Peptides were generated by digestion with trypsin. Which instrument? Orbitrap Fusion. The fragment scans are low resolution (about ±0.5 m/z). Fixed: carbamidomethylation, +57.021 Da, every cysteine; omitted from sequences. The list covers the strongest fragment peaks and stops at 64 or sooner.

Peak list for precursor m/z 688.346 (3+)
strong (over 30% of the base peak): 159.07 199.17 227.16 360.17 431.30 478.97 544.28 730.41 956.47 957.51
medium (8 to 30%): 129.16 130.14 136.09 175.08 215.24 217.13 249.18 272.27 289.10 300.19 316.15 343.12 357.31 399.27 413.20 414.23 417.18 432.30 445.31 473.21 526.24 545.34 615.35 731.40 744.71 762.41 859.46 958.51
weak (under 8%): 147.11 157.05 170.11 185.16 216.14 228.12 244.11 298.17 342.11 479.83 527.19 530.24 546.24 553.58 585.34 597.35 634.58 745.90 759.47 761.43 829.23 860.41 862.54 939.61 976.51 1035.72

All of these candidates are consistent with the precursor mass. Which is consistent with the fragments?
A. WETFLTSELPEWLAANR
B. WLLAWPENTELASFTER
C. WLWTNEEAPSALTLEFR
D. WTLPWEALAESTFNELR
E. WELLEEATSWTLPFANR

Option A.

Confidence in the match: 99%
Peak identities:
956.47  y8
431.30  y4
159.07  imm W
730.41  y6
957.51  y8 M+1
544.28  y5
478.97  y8^2
360.17  y3
413.20  y4-18
175.08  y1
731.40  y6 M+1
859.46  y7
545.34  y5 M+1
432.30  y4 M+1
399.27  b3-18
316.15  b2
417.18  b3
343.12  y3-17
289.10  y2
526.24  y5-18 or y9-18^2
860.41  y7 M+1
298.17  b2-18
157.05  y1-18
342.11  y3-18
976.51  b8-18